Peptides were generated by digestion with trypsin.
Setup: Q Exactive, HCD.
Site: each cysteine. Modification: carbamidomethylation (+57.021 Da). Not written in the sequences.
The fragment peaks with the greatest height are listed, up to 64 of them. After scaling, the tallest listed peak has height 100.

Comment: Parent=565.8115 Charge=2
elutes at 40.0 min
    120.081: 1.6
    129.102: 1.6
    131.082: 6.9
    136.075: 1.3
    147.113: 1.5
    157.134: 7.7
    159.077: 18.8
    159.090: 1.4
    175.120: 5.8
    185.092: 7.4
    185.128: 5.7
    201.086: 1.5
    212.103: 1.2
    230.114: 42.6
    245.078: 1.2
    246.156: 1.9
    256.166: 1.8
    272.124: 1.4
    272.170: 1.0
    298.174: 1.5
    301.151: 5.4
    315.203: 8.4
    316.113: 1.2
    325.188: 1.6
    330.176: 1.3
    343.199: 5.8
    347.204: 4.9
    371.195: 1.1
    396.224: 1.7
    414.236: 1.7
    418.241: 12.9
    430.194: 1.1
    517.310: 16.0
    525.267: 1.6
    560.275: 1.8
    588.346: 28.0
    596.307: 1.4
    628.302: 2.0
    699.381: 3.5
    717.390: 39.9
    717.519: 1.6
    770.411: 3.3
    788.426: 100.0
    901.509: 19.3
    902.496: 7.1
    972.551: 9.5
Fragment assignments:
- y8, 788.426
- b3, 230.114
- y7, 717.390
- y6, 588.346
- y9, 901.509
- b2, 159.077
- y5, 517.310
- y4, 418.241
- y10, 972.551
- a4, 315.203
- internal-AI-CO, 157.134
- a2, 131.082
- b4, 343.199
- y1, 175.120
- internal-AI, 185.128
- y3, 347.204
- y7-H2O, 699.381
- y8-H2O, 770.411
- y2, 246.156
- internal-AAI, 256.166
- b5, 414.236
- b5-H2O, 396.224
- b4-H2O, 325.188
- b6-H2O, 525.267
- internal-AE, 201.086
- internal-AEA, 272.124
- b7-H2O, 596.307
- y3-NH3, 330.176
- b3-H2O, 212.103
- internal-AEAV, 371.195
Call: SAAIAEAVATAR, probability 99%
Theoretical neutral mass: 1129.6091 Da; Share of listed intensity explained: 90%; Backbone bonds with an ion: 10 of 11; Measured neutral mass: 1129.608 Da; Residues whose order the peaks leave open: S1-A2